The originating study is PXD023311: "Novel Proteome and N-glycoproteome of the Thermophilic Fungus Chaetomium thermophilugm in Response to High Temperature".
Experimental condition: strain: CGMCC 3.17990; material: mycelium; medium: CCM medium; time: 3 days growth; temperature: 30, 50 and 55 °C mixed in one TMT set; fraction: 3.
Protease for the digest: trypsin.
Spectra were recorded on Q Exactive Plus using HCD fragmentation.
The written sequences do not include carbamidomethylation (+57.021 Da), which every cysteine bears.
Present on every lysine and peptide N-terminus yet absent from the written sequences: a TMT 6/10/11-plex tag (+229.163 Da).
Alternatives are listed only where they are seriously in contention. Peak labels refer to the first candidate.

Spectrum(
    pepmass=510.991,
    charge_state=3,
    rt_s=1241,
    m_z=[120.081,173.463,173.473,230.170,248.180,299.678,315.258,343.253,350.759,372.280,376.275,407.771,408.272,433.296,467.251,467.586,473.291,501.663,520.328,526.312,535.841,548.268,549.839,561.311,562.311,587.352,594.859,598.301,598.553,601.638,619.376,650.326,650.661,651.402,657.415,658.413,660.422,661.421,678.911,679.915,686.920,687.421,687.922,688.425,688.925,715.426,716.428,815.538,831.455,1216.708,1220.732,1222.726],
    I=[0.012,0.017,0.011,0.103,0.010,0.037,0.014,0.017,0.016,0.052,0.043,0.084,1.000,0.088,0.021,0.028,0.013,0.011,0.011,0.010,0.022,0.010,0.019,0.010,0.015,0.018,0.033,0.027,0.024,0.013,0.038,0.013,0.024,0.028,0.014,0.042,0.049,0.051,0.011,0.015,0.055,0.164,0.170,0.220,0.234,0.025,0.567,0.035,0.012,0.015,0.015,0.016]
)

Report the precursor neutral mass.
1529.951 Da, obtained as 3 × (m/z − 1.00728).

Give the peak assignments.
230.17 (tag ion); 315.26 (a1); 343.25 (b1); 350.76 (b2++); 376.28 (y1); 408.27 (b3++); 433.30 (y2); 473.29 (internal KD); 549.84 (b5++); 594.86 (y6++); 619.38 (y3); 716.43 (y4); 815.54 (b3); 831.46 (y5)

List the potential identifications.
  IKDPWGK | 0.99

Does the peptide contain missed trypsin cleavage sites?
1, C-terminal to K2.

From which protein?
fumarate reductase (NADH) (CTHT_0054940, G0SBV6, Chaetomium thermophilum), residues 370 to 376.